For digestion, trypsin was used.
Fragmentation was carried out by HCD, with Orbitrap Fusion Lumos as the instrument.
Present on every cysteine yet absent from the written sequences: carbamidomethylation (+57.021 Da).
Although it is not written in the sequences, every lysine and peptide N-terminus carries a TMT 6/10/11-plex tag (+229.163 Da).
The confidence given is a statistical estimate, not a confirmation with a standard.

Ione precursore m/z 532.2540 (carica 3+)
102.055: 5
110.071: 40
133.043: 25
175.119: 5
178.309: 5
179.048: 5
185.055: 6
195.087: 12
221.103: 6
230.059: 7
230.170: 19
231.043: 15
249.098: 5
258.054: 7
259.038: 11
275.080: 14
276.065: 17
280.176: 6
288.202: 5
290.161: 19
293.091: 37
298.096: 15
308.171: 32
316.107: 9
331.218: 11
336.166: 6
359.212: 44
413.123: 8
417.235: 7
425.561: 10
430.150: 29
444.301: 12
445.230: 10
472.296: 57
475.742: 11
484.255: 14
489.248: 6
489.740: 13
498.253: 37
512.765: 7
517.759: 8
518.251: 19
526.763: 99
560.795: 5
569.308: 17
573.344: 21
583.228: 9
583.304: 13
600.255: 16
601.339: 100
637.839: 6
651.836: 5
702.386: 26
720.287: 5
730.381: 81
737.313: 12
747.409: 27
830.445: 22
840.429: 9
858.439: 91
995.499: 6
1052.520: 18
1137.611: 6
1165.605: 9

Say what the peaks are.
y2 at 293.091 | y3 at 430.150 | y5 at 600.255 | y6 at 737.313 | b1 at 359.212 | b2 at 472.296 | b3 at 601.339 | b4 at 730.381 | b5 at 858.439 | b6 at 995.499 | b6(2+) at 498.253 | b7 at 1052.520 | b7(2+) at 526.763 | b8 at 1165.605 | b8(2+) at 583.304 | b9(2+) at 651.836 | y2-H2O at 275.080 | y2-NH3 at 276.065 | y3-NH3 at 413.123 | y5-NH3 at 583.228 | y6-NH3 at 720.287 | b5-H2O at 840.429 | b6-H2O(2+) at 489.248 | b6-NH3(2+) at 489.740 | b7-H2O(2+) at 517.759 | b7-NH3(2+) at 518.251 | a1 at 331.218 | a2 at 444.301 | a3 at 573.344 | a4 at 702.386 | a5 at 830.445 | a8 at 1137.611 | internal-HG at 195.087 | internal-HC at 298.096 | internal-HGI at 308.171 | internal-HGIH at 445.230 | imm. E at 102.055 | imm. H at 110.071 | imm. C(cam) at 133.043 | cleaved tag at 230.170

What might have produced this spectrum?
ELEEQHGIHCN
P(correct): 0.99
Runners-up: none

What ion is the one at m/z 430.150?
mz=430.150; ion=y3; description=the last 3 residues (HCN), charge 1+